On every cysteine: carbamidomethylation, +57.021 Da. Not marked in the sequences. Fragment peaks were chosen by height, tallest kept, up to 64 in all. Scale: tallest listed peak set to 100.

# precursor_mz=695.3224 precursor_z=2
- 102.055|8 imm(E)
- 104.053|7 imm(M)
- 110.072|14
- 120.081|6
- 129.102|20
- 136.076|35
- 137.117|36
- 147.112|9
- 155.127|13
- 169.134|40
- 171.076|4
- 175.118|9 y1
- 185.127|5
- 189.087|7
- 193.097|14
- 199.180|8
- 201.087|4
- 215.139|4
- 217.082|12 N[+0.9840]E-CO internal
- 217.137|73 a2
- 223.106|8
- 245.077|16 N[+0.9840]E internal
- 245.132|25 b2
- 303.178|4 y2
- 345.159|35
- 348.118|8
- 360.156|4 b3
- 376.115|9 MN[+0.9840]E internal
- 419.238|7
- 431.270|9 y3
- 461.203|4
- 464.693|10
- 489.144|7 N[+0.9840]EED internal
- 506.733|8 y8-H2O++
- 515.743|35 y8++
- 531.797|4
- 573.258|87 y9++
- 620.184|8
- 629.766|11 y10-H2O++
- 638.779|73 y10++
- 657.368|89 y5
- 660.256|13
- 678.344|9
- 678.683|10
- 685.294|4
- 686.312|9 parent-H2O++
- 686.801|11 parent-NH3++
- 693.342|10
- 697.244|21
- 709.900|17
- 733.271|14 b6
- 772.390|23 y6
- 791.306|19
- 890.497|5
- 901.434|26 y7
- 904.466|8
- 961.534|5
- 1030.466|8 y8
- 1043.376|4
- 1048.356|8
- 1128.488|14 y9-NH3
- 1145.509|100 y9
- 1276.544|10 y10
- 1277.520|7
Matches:
1) IMN[+0.9840]EEDPEKQR (confident)
Elemental formula: C56H92N16O23S
Error: +4.4 ppm
Intensity explained: 61%
Backbone bonds with an ion: 9 of 10
From protein: PAT complex subunit CCDC47 (CCDC47, Q96A33)
Taxon: Homo sapiens
Precursor neutral mass: 1388.630 Da
Residues the ladder does not order: P7-E8

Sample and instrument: Taxon: Homo sapiens. Proteome characterization of organ-confined prostate tumors and adjacent non-malignant prostate tissue from formalin-fixed paraffin-embedded radical prostatectomy specimens. This part holds six samples, each fractionated into six strong anion exchange fractions and quantified against a super-SILAC spike-in standard. Sample details: material: prostate tissue, FFPE radical prostatectomy; extract: whole cell protein extract, FASP digest; method: super-SILAC spike-in, SAX fractionation, Q Exactive. Proteolysis: trypsin. The method of fragmentation was HCD.